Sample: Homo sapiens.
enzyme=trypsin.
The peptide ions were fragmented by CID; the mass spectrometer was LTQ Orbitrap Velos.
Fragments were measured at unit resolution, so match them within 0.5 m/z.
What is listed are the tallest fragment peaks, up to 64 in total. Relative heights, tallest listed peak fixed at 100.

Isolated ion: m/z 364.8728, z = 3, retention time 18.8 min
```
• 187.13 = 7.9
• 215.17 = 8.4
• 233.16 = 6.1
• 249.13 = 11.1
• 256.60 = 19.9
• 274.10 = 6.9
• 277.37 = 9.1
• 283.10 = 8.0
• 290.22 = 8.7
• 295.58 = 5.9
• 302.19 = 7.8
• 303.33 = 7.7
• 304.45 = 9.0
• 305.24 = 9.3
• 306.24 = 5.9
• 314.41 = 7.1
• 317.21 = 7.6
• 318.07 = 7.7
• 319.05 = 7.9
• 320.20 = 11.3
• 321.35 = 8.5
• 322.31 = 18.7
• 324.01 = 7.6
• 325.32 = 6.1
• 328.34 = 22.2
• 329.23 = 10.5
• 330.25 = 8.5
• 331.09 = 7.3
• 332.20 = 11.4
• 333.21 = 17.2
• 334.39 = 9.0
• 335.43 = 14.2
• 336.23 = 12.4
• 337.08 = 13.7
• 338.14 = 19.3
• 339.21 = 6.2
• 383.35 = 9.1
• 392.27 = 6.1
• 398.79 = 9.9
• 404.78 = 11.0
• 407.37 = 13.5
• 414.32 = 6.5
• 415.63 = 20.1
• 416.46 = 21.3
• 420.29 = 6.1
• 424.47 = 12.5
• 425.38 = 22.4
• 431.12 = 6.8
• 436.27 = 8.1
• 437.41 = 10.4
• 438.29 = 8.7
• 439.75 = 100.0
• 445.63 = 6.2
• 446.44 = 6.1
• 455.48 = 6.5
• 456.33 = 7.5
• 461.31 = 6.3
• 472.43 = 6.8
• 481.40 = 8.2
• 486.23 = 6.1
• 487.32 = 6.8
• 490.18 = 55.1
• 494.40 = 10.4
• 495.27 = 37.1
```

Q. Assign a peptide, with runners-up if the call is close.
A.
1) LTIAEER(+10.01)DK(+8.01) - good, 95%

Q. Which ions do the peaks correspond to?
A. y3 +R(+10.01)DK(+8.01) 436.27, y6 2+ +AEE 383.35, y7 2+ +I 439.75, y8 2+ +T 490.18, b2 +LT 215.17, b3 +I 328.34

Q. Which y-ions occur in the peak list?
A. y3, y6, y7 and y8.

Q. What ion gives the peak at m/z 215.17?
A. The annotation at m/z 215.17 is b2, which stands for the first 2 residues (LT), charge 1+.

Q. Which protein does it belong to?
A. Small ribosomal subunit protein eS4, X isoform (RPS4X, P62701), residues 246 to 254; it is shared, with other genes numbering 1.